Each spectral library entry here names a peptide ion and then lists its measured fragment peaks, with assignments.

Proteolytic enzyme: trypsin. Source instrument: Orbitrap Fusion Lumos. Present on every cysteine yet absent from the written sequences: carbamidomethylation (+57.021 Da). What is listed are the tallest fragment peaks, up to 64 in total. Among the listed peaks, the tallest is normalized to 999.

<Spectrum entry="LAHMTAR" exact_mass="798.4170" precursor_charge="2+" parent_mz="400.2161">
<x>102.249 110.071 116.070 121.249 129.101 130.085 141.102 147.112 157.133 158.092 175.118 181.108 185.127 192.076 193.109 198.123 209.103 229.129 241.110 242.943 246.155 269.106 299.149 303.175 304.176 313.147 321.912 322.187 326.155 329.885 330.176 332.131 347.203 441.193 443.200 460.230 461.219 478.244 557.371 590.858 615.301 686.334 686.338 718.091</x>
<ab>13 586 16 15 88 17 27 21 108 50 176 48 32 64 122 30 177 38 33 26 32 104 27 25 55 40 44 87 64 22 23 23 279 23 27 32 47 884 31 27 999 167 152 22</ab>
<ann>"" "Imm-H" "" "" "" "" "" "" "a2" "y1-NH3" "y1" "int. AH-CO" "b2" "" "" "" "int. AH" "y2-NH3" "int. HM-CO" "" "y2" "int. HM" "y5-H2O++" "" "b3-H2O" "" "" "b3" "" "" "y3-NH3" "" "y3" "int. AHMT" "" "y4-H2O" "y4-NH3" "y4" "" "" "y5" "" "y6" ""</ann>
</Spectrum>
Reliability: firm

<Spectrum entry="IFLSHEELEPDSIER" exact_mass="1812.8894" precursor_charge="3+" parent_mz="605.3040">
<x>102.055 110.071 120.081 175.119 185.092 213.087 225.098 233.164 243.134 261.159 267.108 287.135 300.119 304.161 338.182 354.138 396.150 417.244 467.226 483.183 485.252 504.277 509.234 568.270 570.338 596.266 598.341 614.293 619.303 638.274 698.346 699.337 700.360 707.300 709.352 716.356 725.310 727.376 743.336 810.394 827.389 828.415 828.423 838.395 845.399 856.419 941.498 941.513 951.487 958.483 969.501 985.462 1069.518 1087.524 1098.541 1198.556 1216.569 1335.620 1353.625 1422.650 1440.658 1553.743 1682.801 1700.806</x>
<ab>55 44 133 83 25 47 49 178 14 79 29 17 22 33 35 33 16 23 43 43 29 325 19 20 15 114 17 33 233 30 41 20 32 16 64 999 46 56 70 15 20 41 18 92 106 281 30 24 19 82 134 79 40 102 72 30 111 37 123 25 55 83 40 112</ab>
<ann>"Imm-E" "Imm-H" "Imm-F" "y1" "int. PD-CO" "int. PD" "int. SH" "a2" "int. EL" "b2" "int. HE" "y2-NH3" "int. PDS" "y2" "int. LSH" "int. SHE" "int. HEE" "y3" "int. LSHE" "int. SHEE" "b8++" "y4" "int. HEEL" "" "" "" "" "" "y5" "" "y6-H2O" "b12++" "" "" "" "y6" "" "b6" "" "" "y7-H2O" "" "a7" "" "y7" "b7" "" "a8" "b8-H2O" "y8" "b8" "" "y9-H2O" "y9" "b9" "y10-H2O" "y10" "y11-H2O" "y11" "y12-H2O" "y12" "y13" "y14-H2O" "y14"</ann>
</Spectrum>
Reliability: firm